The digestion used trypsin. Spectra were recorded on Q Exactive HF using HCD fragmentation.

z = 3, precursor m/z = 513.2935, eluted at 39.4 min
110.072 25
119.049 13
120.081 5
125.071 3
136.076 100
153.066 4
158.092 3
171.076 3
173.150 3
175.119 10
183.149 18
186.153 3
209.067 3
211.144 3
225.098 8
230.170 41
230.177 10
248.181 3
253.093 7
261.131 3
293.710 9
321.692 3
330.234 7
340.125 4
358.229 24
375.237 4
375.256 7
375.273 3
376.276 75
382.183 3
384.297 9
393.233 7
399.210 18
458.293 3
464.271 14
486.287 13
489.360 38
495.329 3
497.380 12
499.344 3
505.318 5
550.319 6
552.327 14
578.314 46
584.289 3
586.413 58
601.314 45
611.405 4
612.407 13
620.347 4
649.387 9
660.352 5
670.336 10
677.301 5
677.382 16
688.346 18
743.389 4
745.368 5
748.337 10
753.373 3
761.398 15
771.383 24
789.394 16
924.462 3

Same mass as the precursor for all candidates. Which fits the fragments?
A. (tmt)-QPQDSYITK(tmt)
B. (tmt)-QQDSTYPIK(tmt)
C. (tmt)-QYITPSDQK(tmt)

B

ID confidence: 99%
Fragment ions:
* 136.076 = imm(Y)
* 183.149 = internal-PI-CO
* 211.144 = internal-PI
* 230.170 = cleaved tag
* 293.710 = y3++
* 330.234 = a1+
* 358.229 = b1+
* 376.276 = y1+
* 458.293 = a2+
* 486.287 = b2+
* 489.360 = y2+
* 584.289 = b3-NH3+
* 586.413 = y3+
* 601.314 = b3+
* 660.352 = a4+
* 670.336 = b4-H2O+
* 688.346 = b4+
* 761.398 = a5+
* 771.383 = b5-H2O+
* 789.394 = b5+